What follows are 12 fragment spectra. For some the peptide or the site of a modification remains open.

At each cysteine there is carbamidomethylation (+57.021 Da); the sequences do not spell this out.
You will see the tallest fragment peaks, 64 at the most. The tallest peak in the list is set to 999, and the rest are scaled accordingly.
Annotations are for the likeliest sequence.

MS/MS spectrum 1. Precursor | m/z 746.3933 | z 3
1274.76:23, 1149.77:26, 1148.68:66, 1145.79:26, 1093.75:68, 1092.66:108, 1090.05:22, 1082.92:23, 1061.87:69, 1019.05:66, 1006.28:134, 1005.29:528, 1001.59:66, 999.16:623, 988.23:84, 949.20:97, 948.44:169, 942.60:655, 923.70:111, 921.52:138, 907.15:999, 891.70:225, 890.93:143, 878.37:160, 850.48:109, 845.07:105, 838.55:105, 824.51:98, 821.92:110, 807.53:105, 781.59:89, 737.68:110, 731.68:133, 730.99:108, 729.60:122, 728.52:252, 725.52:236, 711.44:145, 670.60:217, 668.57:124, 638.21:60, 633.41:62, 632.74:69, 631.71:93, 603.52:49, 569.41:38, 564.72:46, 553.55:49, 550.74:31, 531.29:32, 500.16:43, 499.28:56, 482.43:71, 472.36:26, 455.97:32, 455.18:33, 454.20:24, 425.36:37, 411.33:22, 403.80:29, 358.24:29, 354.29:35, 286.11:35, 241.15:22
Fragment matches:
* 907.15 = y15++
* 942.60 = y16++
* 999.16 = y17++
* 878.37 = y14++
* 921.52 = y7+
* 821.92 = y13++
* 845.07 = b15-H2O++
* 482.43 = b5+
* 425.36 = b4+
* 354.29 = b3+
* 531.29 = y4+
* 403.80 = y6++
* 241.15 = b2+
Best candidate: (+26.02)-TLLAGLQQNHTLDFQEQVR [0.35]

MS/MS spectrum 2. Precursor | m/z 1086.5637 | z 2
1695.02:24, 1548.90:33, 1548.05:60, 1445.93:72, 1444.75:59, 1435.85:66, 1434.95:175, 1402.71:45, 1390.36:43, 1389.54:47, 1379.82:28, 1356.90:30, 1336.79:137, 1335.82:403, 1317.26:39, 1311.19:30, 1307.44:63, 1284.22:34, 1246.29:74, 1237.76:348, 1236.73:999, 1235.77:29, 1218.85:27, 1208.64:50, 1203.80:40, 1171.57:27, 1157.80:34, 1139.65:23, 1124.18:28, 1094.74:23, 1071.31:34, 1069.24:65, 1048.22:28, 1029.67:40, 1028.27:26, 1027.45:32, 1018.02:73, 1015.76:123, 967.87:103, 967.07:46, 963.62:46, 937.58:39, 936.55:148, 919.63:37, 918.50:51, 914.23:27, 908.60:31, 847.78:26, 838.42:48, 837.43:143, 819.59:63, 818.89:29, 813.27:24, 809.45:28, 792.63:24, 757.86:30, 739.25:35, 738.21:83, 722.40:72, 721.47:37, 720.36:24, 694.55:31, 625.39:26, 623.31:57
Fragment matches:
* 1236.73 = y11+
* 1335.82 = y12+
* 1237.76 = y11+ isotope
* 1434.95 = y13+
* 936.55 = b9+
* 837.43 = b8+
* 1336.79 = y12+ isotope
* 1015.76 = b10-H2O+
* 738.21 = b7+
* 1435.85 = y13+ isotope
* 819.59 = b8-H2O+
* 1548.05 = y14+
* 918.50 = b9-H2O+
* 838.42 = b8+ isotope
* 937.58 = b9+ isotope
* 919.63 = b9-H2O+ isotope
* 739.25 = b7+ isotope
* 1548.90 = y14+ isotope
* 908.60 = a9+
* 809.45 = a8+
* 1218.85 = y11-H2O+
* 625.39 = b6+
* 1695.02 = y15+
* 720.36 = b7-H2O+
* 1139.65 = y10+
Best candidate: DAGYAFLVVPSNIFTGEHVK(+8.01) [0.90]
Molecular formula: C95[13C]6H150N22[15N]2O29
Monoisotopic mass: 2171.1143 Da
Intensity explained: 66%

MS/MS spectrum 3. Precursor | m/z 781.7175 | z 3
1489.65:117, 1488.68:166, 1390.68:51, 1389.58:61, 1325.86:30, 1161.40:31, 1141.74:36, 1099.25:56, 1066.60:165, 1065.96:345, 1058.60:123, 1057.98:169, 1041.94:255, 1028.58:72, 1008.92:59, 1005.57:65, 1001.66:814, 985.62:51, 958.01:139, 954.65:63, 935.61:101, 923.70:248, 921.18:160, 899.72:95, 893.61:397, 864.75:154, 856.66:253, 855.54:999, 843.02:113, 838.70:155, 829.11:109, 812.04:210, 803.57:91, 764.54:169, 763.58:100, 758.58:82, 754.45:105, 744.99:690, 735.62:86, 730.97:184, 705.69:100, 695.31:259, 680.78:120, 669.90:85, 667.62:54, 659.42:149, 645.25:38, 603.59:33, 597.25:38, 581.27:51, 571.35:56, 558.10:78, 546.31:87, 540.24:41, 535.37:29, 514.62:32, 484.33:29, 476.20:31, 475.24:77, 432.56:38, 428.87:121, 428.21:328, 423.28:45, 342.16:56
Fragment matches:
* 855.54 = y9+
* 1001.66 = y19++
* 744.99 = b13++
* 893.61 = y17++
* 428.21 = y9++
* 695.31 = b12++
* 856.66 = y9+ isotope
* 812.04 = y16++
* 1057.98 = y20++
* 1488.68 = b13+
* 659.42 = y7+
* 958.01 = y18++
* 680.78 = y14++
* 1489.65 = b13+ isotope
* 843.02 = b15++
* 754.45 = y15++
* 899.72 = b16++
* 546.31 = y6+
* 758.58 = y8+
* 558.10 = b5+
* 475.24 = y5+
* 954.65 = y10+
* 1389.58 = b12+
* 1099.25 = b21++
* 342.16 = b3+
* 1390.68 = b12+ isotope
* 540.24 = b5-H2O+
* 476.20 = y5+ isotope
Best candidate: DLLSEYDFPGDDVPVIAGSALK + a sodium ion in place of a proton (+21.982 Da) (site open) [0.90]

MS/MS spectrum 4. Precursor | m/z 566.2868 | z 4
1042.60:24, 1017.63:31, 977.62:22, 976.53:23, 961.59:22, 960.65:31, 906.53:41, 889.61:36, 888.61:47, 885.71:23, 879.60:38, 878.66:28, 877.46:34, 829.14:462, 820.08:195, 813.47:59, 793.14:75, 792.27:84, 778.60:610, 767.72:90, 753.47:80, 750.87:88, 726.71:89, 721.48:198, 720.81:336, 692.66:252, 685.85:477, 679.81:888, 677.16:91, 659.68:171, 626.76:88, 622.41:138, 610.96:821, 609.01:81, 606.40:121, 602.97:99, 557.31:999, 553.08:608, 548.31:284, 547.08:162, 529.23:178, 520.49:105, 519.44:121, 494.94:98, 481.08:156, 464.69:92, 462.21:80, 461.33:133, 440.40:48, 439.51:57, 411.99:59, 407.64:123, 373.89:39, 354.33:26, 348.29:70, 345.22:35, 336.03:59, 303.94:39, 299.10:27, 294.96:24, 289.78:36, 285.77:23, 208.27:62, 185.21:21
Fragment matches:
* 610.96 = y10++
* 778.60 = y13++
* 553.08 = y14+++
* 685.85 = y18+++
* 829.14 = y14++
* 720.81 = y12++
* 692.66 = y11++
* 820.08 = y14-H2O++
* 529.23 = y9++
* 481.08 = y12+++
* 407.64 = y10+++
* 519.44 = y13+++
* 606.40 = b6+
* 464.69 = y8++
* 208.27 = b2+
* 879.60 = b9+
* 354.33 = b7++
* 1042.60 = b10+
* 885.71 = y15++
Best candidate: AK(+8.01)PSTLTDGYYETSIHSFTK(+8.01) [0.90]
Molecular formula: C89[13C]12H152N20[15N]4O34
Monoisotopic mass: 2261.1187 Da
Intensity explained: 48%

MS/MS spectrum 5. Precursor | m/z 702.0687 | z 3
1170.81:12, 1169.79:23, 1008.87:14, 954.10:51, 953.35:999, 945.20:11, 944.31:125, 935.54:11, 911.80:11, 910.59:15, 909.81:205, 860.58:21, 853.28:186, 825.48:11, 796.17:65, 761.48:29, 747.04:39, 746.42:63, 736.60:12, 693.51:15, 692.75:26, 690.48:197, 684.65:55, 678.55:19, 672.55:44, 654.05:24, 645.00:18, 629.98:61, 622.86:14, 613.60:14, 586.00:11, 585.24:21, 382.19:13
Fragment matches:
* 953.35 = y18++
* 909.81 = y17++
* 853.28 = y16++
* 944.31 = y18-H2O++
* 796.17 = y15++
* 746.42 = y14++
* 761.48 = y7+
* 654.05 = y12++
* 1169.79 = y11+
* 860.58 = y8+
* 1170.81 = y11+ isotope
Best candidate: AQSLNVNAHPVIVGPITFVK [0.90]
Molecular formula: C97H158N26O26
Monoisotopic mass: 2103.1841 Da
Intensity explained: 72%
Peptide ends: one end was not made by the enzyme

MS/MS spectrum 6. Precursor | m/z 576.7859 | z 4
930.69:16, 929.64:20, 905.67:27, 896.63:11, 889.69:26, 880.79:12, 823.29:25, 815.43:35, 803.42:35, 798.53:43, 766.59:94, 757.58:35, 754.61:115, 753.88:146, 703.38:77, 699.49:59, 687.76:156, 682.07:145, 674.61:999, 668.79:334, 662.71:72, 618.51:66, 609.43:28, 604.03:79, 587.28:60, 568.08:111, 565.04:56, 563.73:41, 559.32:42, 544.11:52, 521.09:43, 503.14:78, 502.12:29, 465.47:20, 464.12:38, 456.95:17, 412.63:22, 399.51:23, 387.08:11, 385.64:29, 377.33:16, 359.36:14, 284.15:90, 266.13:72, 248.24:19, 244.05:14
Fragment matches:
* 674.61 = b18+++ or y11++
* 668.79 = b18-H2O+++ or b18-NH3+++
* 687.76 = y18+++
* 753.88 = y13++
* 766.59 = b14++
* 284.15 = y2+
* 703.38 = y12++
* 618.51 = y10++
* 699.49 = b6+
* 798.53 = b7+
* 905.67 = y16++
* 823.29 = b15++
Best candidate: NEDK(+8.01)GFVTGLHTSHLNFDEK(+8.01) [0.99]
Molecular formula: C88[13C]12H150N24[15N]4O34
Monoisotopic mass: 2303.1153 Da
Intensity explained: 60%

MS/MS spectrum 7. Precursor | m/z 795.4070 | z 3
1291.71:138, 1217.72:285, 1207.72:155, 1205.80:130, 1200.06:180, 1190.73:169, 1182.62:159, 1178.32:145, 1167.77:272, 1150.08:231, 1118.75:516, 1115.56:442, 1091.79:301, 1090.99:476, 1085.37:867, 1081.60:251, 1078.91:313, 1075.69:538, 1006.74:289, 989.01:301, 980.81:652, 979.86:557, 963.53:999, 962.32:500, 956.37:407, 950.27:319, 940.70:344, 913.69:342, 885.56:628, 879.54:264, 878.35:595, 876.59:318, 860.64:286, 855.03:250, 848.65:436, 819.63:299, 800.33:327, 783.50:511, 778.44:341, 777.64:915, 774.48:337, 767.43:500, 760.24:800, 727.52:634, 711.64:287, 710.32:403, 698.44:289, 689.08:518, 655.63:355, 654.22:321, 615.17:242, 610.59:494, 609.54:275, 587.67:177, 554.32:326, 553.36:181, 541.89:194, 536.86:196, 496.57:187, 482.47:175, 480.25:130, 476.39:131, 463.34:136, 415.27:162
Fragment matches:
* 885.56 = y15++
* 1118.75 = y9+
* 610.59 = y5+
* 1115.56 = b20++
* 698.44 = b13++
* 1217.72 = y10+
* 609.54 = y10++
* 615.17 = b6+
* 482.47 = y4+
Best candidate: SVNADQPLENVVEDTYQTIIK(+8.01) [0.70]

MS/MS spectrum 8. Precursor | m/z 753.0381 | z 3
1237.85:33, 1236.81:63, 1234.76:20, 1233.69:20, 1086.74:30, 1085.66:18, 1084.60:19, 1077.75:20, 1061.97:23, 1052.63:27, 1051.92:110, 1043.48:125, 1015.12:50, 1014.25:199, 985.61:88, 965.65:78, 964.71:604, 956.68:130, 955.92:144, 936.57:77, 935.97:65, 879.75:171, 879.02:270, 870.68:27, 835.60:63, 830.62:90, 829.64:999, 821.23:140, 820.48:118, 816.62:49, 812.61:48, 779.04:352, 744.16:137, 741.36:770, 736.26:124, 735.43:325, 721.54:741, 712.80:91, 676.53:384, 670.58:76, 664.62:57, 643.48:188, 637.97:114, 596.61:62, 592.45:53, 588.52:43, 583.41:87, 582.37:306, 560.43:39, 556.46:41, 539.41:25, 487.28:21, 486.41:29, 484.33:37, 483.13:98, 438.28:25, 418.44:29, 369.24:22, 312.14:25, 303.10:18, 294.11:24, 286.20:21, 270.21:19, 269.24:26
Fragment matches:
* 829.64 = y14++
* 721.54 = y12++ or y6+
* 964.71 = y17++
* 676.53 = y18+++
* 779.04 = y13++
* 879.02 = y15++
* 1014.25 = y18++
* 643.48 = y17+++
* 955.92 = y17-NH3++ or y17-H2O++
* 1043.48 = b19-NH3++ or b19-H2O++
* 820.48 = y14-H2O++
* 1051.92 = b19++
* 483.13 = b5-H2O+ or y8++
* 712.80 = y12-H2O++ or y12-NH3++
* 985.61 = b18-H2O++
* 935.97 = y16++
* 835.60 = y7+
* 596.61 = y10++
* 664.62 = y11++
* 592.45 = y5+
* 418.44 = y7++
* 539.41 = y9++
* 312.14 = b3-H2O+
* 369.24 = b4-H2O+
Best candidate: ETVGNVTDNK(+8.01)NLENEGK(+8.01)EDK(+8.01) [0.99]
Molecular formula: C72[13C]18H149N21[15N]6O39
Monoisotopic mass: 2256.0932 Da
Intensity explained: 59%

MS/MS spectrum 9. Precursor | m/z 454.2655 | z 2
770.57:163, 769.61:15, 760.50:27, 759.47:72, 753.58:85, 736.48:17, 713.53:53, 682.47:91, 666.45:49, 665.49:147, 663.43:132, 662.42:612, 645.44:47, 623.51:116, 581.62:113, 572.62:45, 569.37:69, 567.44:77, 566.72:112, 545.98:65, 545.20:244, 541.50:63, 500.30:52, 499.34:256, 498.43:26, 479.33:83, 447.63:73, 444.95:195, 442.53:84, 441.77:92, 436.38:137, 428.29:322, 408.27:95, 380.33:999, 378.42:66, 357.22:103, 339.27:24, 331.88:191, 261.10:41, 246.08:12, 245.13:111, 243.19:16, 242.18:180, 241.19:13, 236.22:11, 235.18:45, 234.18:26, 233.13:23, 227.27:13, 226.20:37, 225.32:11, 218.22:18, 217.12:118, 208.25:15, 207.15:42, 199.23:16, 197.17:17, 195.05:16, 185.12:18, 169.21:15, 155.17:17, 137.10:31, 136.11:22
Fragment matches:
* 770.57 = y7+
* 665.49 = b6-NH3+
* 357.22 = y6++
* 682.47 = b6+
* 753.58 = b7+
* 569.37 = b5+
* 713.53 = y6+
* 666.45 = b6-NH3+ isotope
* 226.20 = y2+
* 137.10 = y1-H2O+
* 339.27 = y3+
Best candidate: HGLNFLAK(+8.01) [0.80]

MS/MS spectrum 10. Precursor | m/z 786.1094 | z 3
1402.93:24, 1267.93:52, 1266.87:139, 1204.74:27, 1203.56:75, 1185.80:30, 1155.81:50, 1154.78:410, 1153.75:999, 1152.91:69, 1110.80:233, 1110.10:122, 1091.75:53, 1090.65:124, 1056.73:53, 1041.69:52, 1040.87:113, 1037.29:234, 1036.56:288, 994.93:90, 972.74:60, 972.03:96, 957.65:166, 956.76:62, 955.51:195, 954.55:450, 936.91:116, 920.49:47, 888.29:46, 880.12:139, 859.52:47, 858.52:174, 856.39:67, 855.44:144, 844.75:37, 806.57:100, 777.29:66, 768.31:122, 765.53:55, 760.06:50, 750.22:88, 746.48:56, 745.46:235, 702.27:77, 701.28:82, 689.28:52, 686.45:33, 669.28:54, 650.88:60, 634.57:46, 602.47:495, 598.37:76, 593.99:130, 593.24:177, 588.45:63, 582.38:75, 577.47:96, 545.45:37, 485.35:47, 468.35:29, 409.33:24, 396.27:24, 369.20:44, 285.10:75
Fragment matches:
* 1153.75 = y10+
* 602.47 = b11++
* 954.55 = b9+
* 1154.78 = y10+ isotope
* 1036.56 = y19++
* 745.46 = y6+
* 955.51 = b9+ isotope
* 858.52 = y7+
* 957.65 = y8+
* 855.44 = b8+
* 1266.87 = y11+
* 880.12 = y16++
* 1090.65 = b10+
* 1110.10 = y20++
* 936.91 = y17++
* 806.57 = b15++
* 577.47 = y10++
* 972.03 = y18++
* 994.93 = b18++
* 750.22 = b14++
* 598.37 = b5+
* 285.10 = b2+
* 582.38 = y5+
* 856.39 = b8+ isotope
* 650.88 = b12++
* 746.48 = y6+ isotope
* 669.28 = b6+
* 1056.73 = y9+
* 1091.75 = b10+ isotope
* 1267.93 = y11+ isotope
* 859.52 = y7+ isotope
* 485.35 = b4+
* 888.29 = b16++
* 369.20 = y3+
* 844.75 = y15++
* 1185.80 = b11-H2O+
* 468.35 = y4+
* 1402.93 = y12+
* 396.27 = b3-H2O+
Best candidate: HFEAIADAVK(+8.01)LPVVLYNVPSR(+10.01) [0.99]
Molecular formula: C97[13C]12H172N22[15N]6O29
Monoisotopic mass: 2355.3070 Da
Intensity explained: 73%

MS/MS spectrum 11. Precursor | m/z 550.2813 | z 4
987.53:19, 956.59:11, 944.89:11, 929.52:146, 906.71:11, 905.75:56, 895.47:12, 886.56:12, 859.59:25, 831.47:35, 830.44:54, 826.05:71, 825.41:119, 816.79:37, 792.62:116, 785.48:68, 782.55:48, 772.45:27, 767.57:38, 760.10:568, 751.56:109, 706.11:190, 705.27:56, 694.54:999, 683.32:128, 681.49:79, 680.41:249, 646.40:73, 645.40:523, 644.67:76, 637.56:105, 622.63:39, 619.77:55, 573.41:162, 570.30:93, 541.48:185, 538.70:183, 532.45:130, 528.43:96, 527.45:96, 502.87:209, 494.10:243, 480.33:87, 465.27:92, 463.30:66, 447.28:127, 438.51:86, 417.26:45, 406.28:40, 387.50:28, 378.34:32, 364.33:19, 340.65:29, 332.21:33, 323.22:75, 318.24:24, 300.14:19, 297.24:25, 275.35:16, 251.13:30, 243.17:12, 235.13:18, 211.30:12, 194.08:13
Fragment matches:
* 694.54 = y11++
* 760.10 = y12++
* 645.40 = b11++
* 680.41 = b6+
* 573.41 = y9++
* 825.41 = y13++
* 637.56 = y10++
* 527.45 = b9++
* 681.49 = b6+ isotope
* 406.28 = b7++
* 251.13 = b2+
* 340.65 = b6++
Best candidate: HLLGQMMNQVHQQQQELK(+8.01) [0.99]
Molecular formula: C86[13C]6H152N28[15N]2O28S2
Monoisotopic mass: 2197.0976 Da
Intensity explained: 46%

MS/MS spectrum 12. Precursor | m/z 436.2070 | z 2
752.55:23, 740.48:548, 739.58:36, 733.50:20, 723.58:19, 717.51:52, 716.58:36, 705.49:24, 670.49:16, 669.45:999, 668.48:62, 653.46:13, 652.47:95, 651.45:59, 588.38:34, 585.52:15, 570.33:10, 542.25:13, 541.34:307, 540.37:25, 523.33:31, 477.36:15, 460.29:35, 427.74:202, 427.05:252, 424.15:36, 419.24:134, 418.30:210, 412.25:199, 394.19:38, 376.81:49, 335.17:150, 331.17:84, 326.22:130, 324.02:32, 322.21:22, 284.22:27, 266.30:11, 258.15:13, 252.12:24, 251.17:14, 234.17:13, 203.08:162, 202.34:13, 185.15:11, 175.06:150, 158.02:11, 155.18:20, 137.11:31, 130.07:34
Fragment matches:
* 669.45 = y5+
* 740.48 = y6+
* 541.34 = y4+
* 427.05 = prec-H2O++
* 412.25 = y3+
* 203.08 = b2+
* 335.17 = y5++
* 175.06 = a2+
* 326.22 = y5-H2O++
* 652.47 = y5-NH3+
* 331.17 = b3+
* 651.45 = y5-H2O+
* 717.51 = b6+
* 460.29 = b4+
* 588.38 = b5+
* 137.11 = y1-H2O+
* 523.33 = y4-H2O+
* 284.22 = y2+
* 155.18 = y1+
* 670.49 = y5+ isotope
* 653.46 = y5-NH3+ isotope
* 542.25 = y4+ isotope
Best candidate: MAQEQEK(+8.01) [0.99]
Molecular formula: C28[13C]6H58N8[15N]2O14S
Monoisotopic mass: 870.3997 Da
Intensity explained: 75%

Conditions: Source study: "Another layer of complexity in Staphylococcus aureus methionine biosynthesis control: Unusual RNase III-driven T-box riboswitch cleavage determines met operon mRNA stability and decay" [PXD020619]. The origin of the sample is Staphylococcus aureus subsp. aureus str. Newman. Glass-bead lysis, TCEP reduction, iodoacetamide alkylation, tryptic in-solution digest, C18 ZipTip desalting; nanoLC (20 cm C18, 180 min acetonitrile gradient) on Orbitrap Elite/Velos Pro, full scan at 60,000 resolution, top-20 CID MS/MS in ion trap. Protease for the digest: trypsin. Fragment m/z values are accurate only to about 0.5.